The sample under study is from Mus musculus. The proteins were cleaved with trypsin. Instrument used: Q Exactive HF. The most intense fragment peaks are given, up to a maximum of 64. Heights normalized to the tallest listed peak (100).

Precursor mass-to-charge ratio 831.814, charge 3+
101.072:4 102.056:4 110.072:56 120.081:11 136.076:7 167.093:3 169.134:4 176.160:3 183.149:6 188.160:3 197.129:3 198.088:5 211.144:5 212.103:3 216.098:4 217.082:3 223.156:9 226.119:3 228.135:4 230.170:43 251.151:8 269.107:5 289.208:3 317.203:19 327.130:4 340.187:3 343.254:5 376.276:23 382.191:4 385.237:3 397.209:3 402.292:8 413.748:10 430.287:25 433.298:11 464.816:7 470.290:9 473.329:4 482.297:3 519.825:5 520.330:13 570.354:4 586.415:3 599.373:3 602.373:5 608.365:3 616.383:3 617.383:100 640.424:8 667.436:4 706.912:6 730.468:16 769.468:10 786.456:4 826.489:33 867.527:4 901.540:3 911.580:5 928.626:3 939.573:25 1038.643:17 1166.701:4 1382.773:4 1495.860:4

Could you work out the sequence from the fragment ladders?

The neutral mass calculated from the precursor m/z 831.814 and charge 3+ is 2492.420 Da.

Reading from the C-terminal end, the y series starts at water plus a proton (19.018):
y1 376.276: +357.258 = K(+229.16)
y2 433.298: +57.022 = G
y3 520.330: +87.032 = S
y4 617.383: +97.053 = P
y5 730.468: +113.085 = L/I
y6 867.527: +137.059 = H
Going from the last y ion to the whole peptide (MH+): 1625.90 = a gap, left open

The b-ion series, read from the N-terminus, with a start of 1.007 (one proton):
b1 317.203: +316.196 = S with the terminal +229.16
b2 430.287: +113.084 = L/I
b4 640.424: +210.137 = possibly L/I + P (order not shown)
b5 769.468: +129.044 = E
b6 826.489: +57.021 = G
b7 939.573: +113.084 = L/I
b8 1038.643: +99.070 = V
b9 1166.701: +128.058 = Q
b11 1382.773: +216.072 = possibly D + T, or E + S (order not shown)
b12 1495.860: +113.087 = L/I

The complement of y 867.527 lies 131.05 from b 1495.860: M

Partial sequence: (tmt)-SL[210.137]EGLVQ[216.072]LMHLPSGK(tmt). Leu and Ile weigh the same, so both are written L.

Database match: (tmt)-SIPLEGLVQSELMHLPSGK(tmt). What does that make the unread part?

210.137 = PL (calculated 210.137)
216.072 = SE (calculated 216.075)
The whole peptide comes to 2492.408 Da, against 2492.420 measured.

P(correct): 99%
Marked peaks: immonium Q at 101.072, immonium E at 102.056, immonium H at 110.072, int(IP-CO) at 183.149, int(QS-H2O) at 198.088, int(IP) at 211.144, int(QS) at 216.098, int(SE) at 217.082, int(HL-CO) at 223.156, int(VQ) at 228.135, whole tag at 230.170, int(HL) at 251.151, int(MH) at 269.107, a(1) at 289.208, b(1) at 317.203, int(PLE) at 340.187, y(1) at 376.276, int(LMH) at 382.191, int(PLEG) at 397.209, a(2) at 402.292, b(2) at 430.287, y(2) at 433.298, y(3) at 520.330, y(4)-H2O at 599.373, y(4) at 617.383, b(4) at 640.424, y(5) at 730.468, b(5) at 769.468, b(6) at 826.489, y(6) at 867.527, a(7) at 911.580, b(7) at 939.573, b(8) at 1038.643, b(9) at 1166.701, b(11) at 1382.773, b(12) at 1495.860